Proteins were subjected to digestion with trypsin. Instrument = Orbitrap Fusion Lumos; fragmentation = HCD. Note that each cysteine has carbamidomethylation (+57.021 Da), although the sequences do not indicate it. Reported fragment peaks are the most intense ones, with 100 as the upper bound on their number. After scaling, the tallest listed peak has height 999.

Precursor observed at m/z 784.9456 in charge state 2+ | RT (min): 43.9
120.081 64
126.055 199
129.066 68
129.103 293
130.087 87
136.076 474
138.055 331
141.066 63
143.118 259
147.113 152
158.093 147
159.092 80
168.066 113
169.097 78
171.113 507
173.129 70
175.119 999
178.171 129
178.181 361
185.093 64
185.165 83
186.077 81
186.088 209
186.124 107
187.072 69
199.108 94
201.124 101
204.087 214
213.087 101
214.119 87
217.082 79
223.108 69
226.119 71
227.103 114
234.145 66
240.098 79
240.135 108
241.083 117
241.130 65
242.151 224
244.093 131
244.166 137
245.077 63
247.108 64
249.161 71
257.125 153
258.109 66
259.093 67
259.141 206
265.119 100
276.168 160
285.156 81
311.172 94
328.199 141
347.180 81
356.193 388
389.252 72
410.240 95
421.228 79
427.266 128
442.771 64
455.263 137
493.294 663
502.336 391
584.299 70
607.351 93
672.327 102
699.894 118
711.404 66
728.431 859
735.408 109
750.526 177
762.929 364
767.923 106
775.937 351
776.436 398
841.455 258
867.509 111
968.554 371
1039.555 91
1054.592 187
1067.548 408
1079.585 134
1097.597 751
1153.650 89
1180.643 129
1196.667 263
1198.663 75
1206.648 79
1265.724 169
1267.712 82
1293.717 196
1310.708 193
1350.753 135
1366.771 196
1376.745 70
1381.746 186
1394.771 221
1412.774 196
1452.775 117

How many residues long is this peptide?
It contains 14 residues.

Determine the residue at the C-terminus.
R, that is, arginine.

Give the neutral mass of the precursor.
Neutral mass = 2 × (m/z − 1.00728) = 1567.877 Da.

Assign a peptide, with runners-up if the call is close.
{"VAANVETRPELITR": "very high"}

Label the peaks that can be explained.
175.119 is y1, 728.431 is y6, 1097.597 is y9-NH3, 493.294 is y8²⁺, 171.113 is b2, 1067.548 is b10, 776.436 is parent-NH3²⁺, 502.336 is y4, 356.193 is b4, 968.554 is y8-NH3, 775.937 is parent-H2O²⁺, 1196.667 is y10-NH3, 143.118 is a2, 841.455 is b8, 242.151 is b3, 1394.771 is b13, 186.088 is internal AN, 259.141 is y2-NH3, 1366.771 is a13, 1293.717 is b12, 1310.708 is y11-NH3, 1381.746 is y12-NH3, 1265.724 is a12, 276.168 is y2, 257.125 is internal AAN, 158.093 is y1-NH3, 328.199 is a4, 455.263 is b5, 1180.643 is b11, 427.266 is a5, 699.894 is y12²⁺, 1452.775 is y13-NH3, 227.103 is internal PE, 867.509 is y7-NH3, 735.408 is y13²⁺, 186.124 is internal NV-CO, 199.108 is internal PE-CO, 607.351 is y10²⁺, 1039.555 is a10, 214.119 is internal NV, 285.156 is internal ANV, 421.228 is b8²⁺, 389.252 is y3, 1376.745 is b13-H2O, 711.404 is y6-NH3, 442.771 is y7²⁺